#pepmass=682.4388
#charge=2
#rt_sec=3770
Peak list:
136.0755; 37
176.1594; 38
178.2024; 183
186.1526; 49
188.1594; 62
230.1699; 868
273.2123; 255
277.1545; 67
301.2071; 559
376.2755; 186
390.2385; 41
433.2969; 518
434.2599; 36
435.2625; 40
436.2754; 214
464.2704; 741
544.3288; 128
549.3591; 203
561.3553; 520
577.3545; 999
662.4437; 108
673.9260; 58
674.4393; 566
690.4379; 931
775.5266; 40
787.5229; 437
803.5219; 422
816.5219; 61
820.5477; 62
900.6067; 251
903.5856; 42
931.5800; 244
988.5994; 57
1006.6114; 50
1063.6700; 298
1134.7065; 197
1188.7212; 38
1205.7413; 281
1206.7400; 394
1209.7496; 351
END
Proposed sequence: (tmt)-AYLLLQGK(tmt) (confidence 99%)
Modified residues: a TMT 6/10/11-plex tag on the N-terminus and a TMT 6/10/11-plex tag on K8 | Formula: C59[13C]8H112N12[15N]2O15 | Theoretical neutral mass: 1362.8641 Da | Precursor mass error: -0.7 ppm | Matched intensity: 83% | Bond coverage: 7 of 7 | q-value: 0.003 | Observed mass: 1362.863 Da
What each peak is:
m/z 577.3545: b(3)
m/z 690.4379: b(4)
m/z 230.1699: intact tag
m/z 464.2704: b(2)
m/z 674.4393: y(4)
m/z 301.2071: b(1)
m/z 561.3553: y(3)
m/z 433.2969: y(2)
m/z 787.5229: y(5)
m/z 803.5219: b(5)
m/z 1063.6700: y(7)
m/z 273.2123: a(1)
m/z 900.6067: y(6)
m/z 931.5800: b(6)
m/z 436.2754: a(2)
m/z 549.3591: a(3)
m/z 376.2755: y(1)
m/z 544.3288: y(3)-NH3
m/z 662.4437: a(4)
m/z 277.1545: internal YL
m/z 673.9260: p-NH3++
m/z 988.5994: b(7)
m/z 903.5856: a(6)
m/z 390.2385: internal YLL
m/z 775.5266: a(5)
m/z 136.0755: imm. Y

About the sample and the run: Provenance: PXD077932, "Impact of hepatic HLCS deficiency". Sampled organism(s): Mus musculus. Recorded for this sample: run type: fraction series; material: liver; genotype: Hlcs floxed; time: 24 h fasted; tmt mix: eGFP-injected control and iCre-injected Hlcs liver knockout; fraction: 24. Cleavage enzyme: trypsin. For these measurements the instrument was Orbitrap Fusion Lumos and fragmentation was done by HCD.